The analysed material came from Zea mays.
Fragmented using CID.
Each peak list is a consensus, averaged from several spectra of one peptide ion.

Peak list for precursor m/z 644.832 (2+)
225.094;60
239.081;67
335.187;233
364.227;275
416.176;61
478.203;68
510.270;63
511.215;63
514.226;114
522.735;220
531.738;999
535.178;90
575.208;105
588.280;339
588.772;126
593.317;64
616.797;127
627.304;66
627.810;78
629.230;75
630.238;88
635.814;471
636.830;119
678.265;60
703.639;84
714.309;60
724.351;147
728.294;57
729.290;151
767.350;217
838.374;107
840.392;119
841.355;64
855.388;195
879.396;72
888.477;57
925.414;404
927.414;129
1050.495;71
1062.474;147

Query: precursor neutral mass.
It comes to 1287.649 Da, via (m/z − 1.00728) × 2.

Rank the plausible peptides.
ILHSASDMVSTK 99%

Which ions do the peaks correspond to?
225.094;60 [internal-HS]
239.081;67 [?]
335.187;233 [y3]
364.227;275 [b3]
416.176;61 [?]
478.203;68 [?]
510.270;63 [?]
511.215;63 [?]
514.226;114 [?]
522.735;220 [y10-H2O^2]
531.738;999 [y10^2]
535.178;90 [?]
575.208;105 [?]
588.280;339 [y11^2]
588.772;126 [y11^2 M+1]
593.317;64 [?]
616.797;127 [?]
627.304;66 [?]
627.810;78 [?]
629.230;75 [?]
630.238;88 [?]
635.814;471 [prec-H2O^2]
636.830;119 [?]
678.265;60 [?]
703.639;84 [?]
714.309;60 [?]
724.351;147 [b7]
728.294;57 [?]
729.290;151 [?]
767.350;217 [y7]
838.374;107 [?]
840.392;119 [?]
841.355;64 [?]
855.388;195 [b8]
879.396;72 [?]
888.477;57 [?]
925.414;404 [y9]
927.414;129 [?]
1050.495;71 [?]
1062.474;147 [y10]

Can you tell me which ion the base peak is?
m/z 531.738 = y10^2; the last 10 residues (HSASDMVSTK), charge 2+.

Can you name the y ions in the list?
y3, y7, y9, y10 and y11.